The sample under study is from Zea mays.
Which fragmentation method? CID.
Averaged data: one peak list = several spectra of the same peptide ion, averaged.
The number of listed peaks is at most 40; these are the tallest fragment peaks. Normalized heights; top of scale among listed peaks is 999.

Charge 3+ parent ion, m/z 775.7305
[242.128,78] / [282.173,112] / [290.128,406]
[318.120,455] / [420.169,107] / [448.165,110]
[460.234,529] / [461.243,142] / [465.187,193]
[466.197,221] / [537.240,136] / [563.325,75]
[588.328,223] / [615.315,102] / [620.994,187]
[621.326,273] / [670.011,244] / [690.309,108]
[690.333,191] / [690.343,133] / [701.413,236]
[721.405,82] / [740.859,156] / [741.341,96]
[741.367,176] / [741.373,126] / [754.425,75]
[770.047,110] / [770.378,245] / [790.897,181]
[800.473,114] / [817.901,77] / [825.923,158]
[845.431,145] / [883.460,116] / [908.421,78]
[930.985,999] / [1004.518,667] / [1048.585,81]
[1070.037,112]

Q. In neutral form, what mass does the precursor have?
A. With 1.00728 as the proton mass, (m/z − 1.00728) × 3 = 2324.170 Da.

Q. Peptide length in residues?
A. 20 residues long.

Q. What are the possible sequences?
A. WMFPIAVTC(+57.02)GNTFVLKPSEK
Confidence: 99%

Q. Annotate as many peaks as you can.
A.
* 460.234 = y4
* 588.328 = y5
* 701.413 = y6
* 800.473 = y7
* 1048.585 = y9
* 690.343 = y12++
* 740.859 = y13++
* 825.923 = y15++
* 930.985 = y17++
* 620.994 = y17+++
* 1004.518 = y18++
* 670.011 = y18+++
* 1070.037 = y19++
* 318.120 = b2
* 465.187 = b3
* 845.431 = b7
* 290.128 = a2
* 770.047 = parent-NH3+++
* 282.173 = internal PIA
* 461.243 = y4 iso1
* 621.326 = y17+++ iso1
* 741.367 = y13++ iso1
* 741.373 = y13++ iso1
* 770.378 = parent-NH3+++ iso1